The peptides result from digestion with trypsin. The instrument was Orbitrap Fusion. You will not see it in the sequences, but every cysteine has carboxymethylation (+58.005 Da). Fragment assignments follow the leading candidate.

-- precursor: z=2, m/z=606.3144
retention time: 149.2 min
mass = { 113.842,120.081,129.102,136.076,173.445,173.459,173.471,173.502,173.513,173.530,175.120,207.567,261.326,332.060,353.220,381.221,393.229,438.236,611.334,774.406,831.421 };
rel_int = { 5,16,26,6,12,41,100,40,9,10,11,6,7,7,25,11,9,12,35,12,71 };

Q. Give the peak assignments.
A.
y1	175.120
y3	393.229
y5	611.334
y6	774.406
y7	831.421
b4	381.221
b5	438.236
a4	353.220
F immonium	120.081
Y immonium	136.076

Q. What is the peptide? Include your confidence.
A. (pyro)-QLGVGYFAFAR
Reliability: 99%

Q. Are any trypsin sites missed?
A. None.